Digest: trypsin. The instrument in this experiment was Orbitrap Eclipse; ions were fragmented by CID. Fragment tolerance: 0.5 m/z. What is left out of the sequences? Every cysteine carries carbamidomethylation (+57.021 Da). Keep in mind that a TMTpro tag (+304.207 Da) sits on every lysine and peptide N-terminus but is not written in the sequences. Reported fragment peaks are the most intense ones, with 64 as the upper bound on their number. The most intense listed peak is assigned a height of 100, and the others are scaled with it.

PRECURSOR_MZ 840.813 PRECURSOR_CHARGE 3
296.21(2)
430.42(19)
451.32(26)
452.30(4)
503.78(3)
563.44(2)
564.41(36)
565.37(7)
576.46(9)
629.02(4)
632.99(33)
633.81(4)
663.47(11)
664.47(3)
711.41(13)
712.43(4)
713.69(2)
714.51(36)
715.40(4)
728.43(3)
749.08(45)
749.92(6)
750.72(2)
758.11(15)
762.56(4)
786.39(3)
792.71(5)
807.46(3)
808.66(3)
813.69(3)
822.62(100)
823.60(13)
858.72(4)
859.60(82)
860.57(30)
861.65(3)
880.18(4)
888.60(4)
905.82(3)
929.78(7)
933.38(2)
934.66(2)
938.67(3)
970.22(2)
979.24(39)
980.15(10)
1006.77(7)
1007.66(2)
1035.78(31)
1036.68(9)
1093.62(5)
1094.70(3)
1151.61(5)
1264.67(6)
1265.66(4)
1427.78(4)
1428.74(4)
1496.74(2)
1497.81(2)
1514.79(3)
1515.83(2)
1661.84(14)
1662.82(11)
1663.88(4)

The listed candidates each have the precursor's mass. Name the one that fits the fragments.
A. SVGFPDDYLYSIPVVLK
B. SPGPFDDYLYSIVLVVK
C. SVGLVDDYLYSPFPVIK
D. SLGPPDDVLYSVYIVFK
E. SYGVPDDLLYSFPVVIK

Select E (SYGVPDDLLYSFPVVIK). In terms of matched b and y ions, the counts are 10 for A, 6 for B, 4 for C, 2 for D and 18 for E.

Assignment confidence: very strong, 99%
Explained peaks: 822.62 (b12-H2O++), 859.60 (y5), 749.08 (b11-H2O++), 979.24 (b15++), 564.41 (y2), 714.51 (b10++), 632.99 (b9++), 1035.78 (b16++), 860.57 (y5 13C), 451.32 (y1), 430.42 (y5++), 758.11 (b11++), 1661.84 (b12), 711.41 (b4), 663.47 (y3), 1662.82 (b12 13C), 576.46 (b8++), 1006.77 (y6), 565.37 (y2 13C), 1264.67 (b9), 1093.62 (y7), 1151.61 (b8), 712.43 (b4 13C), 452.30 (y1 13C), 1265.66 (b9 13C), 1428.74 (b10 13C), 762.56 (y4), 1427.78 (b10), 880.18 (b13++), 629.02 (y8++), 905.82 (y13++), 503.78 (y6++), 1514.79 (b11), 664.47 (y3 13C), 1094.70 (y7 13C), 1007.66 (y6 13C), 1515.83 (b11 13C), 1496.74 (b11-H2O)